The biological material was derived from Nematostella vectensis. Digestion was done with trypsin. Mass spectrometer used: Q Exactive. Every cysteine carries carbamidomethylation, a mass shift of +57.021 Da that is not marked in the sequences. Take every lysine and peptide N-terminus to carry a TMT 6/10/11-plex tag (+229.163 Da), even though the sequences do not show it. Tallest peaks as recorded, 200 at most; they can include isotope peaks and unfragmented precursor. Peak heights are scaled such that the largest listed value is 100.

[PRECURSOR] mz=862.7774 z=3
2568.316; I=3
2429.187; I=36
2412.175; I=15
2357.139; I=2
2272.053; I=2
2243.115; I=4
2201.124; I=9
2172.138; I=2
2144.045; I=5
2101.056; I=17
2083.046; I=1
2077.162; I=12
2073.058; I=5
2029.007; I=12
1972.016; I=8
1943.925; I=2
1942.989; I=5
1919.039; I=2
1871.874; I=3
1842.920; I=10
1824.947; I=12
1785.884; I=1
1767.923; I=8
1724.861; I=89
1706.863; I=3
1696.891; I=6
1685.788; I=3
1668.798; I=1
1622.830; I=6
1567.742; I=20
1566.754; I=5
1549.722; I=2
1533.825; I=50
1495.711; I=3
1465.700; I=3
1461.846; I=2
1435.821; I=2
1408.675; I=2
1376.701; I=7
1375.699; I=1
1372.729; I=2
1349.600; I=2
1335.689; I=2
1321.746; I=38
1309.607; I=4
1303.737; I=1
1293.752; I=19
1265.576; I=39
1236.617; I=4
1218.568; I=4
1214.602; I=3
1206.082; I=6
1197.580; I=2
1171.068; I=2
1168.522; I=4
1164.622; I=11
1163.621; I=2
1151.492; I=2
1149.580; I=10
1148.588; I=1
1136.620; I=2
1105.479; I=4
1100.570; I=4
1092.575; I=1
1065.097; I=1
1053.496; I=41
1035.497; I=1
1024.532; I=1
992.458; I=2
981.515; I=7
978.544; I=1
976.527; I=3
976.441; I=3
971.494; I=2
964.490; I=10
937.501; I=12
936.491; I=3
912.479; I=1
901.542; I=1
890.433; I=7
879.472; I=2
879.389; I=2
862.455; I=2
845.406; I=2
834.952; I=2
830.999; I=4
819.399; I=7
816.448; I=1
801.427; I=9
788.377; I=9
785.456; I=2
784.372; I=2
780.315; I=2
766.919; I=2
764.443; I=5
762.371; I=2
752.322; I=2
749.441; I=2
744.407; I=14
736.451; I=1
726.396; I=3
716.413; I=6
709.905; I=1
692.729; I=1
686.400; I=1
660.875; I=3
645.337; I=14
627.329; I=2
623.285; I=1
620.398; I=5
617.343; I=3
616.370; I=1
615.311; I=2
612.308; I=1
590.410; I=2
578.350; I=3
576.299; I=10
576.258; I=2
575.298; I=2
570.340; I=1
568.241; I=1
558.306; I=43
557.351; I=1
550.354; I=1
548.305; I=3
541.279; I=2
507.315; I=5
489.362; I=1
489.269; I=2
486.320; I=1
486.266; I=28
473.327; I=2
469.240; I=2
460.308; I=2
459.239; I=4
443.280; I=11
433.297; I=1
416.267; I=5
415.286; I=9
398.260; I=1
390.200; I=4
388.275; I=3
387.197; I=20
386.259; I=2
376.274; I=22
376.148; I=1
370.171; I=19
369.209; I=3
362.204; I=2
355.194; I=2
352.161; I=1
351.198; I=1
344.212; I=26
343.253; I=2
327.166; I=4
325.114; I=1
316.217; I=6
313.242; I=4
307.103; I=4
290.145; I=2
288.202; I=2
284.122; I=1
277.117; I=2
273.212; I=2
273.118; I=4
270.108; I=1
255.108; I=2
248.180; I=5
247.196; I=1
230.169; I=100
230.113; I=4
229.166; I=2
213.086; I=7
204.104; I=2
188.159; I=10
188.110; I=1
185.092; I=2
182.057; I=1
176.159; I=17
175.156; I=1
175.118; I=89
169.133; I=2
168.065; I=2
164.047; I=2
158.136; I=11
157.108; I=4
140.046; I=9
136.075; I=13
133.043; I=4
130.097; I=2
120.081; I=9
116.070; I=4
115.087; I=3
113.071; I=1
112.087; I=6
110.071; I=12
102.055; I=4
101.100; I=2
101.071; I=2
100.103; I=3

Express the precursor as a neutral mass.
Applying (m/z − 1.00728) × 3 yields 2585.310 Da.

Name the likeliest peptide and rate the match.
NVN[+0.9840]SVGYKPDYAGFEVPDR
Chance of being right: 99%

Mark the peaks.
{"102.055": "Imm-E", "112.087": "Imm-R-17", "120.081": "Imm-F", "136.075": "Imm-Y", "157.108": "y1-18", "175.118": "y1", "185.092": "PD-28 internal", "213.086": "PD internal", "230.169": "cleaved tag", "273.118": "y2-17", "277.117": "FE internal", "290.145": "y2", "316.217": "a1", "344.212": "b1", "370.171": "y3-17", "376.148": "PDY internal", "387.197": "y3", "415.286": "a2", "443.280": "b2", "469.240": "y4-17", "486.266": "y4", "541.279": "b3-17", "558.306": "b3", "570.340": "KPD internal", "576.258": "y10-17(2+)", "578.350": "GYK internal", "615.311": "y5", "617.343": "a4", "627.329": "b4-18", "645.337": "b4", "709.905": "b9(2+)", "716.413": "a5", "726.396": "b5-18", "744.407": "b5", "762.371": "y6", "801.427": "b6", "819.399": "y7", "890.433": "y8", "936.491": "a7", "964.490": "b7", "971.494": "y15(2+)", "1053.496": "y9", "1100.570": "b16(2+)", "1151.492": "y10-17", "1168.522": "y10", "1265.576": "y11", "1293.752": "a8", "1303.737": "b8-18", "1321.746": "b8", "1533.825": "b10", "1622.830": "y12", "1696.891": "b11", "1767.923": "b12", "1785.884": "y13", "1824.947": "b13", "1842.920": "y14", "1972.016": "b14", "2029.007": "y16", "2073.058": "a15", "2083.046": "b15-18", "2101.056": "b15", "2144.045": "y17", "2243.115": "y18"}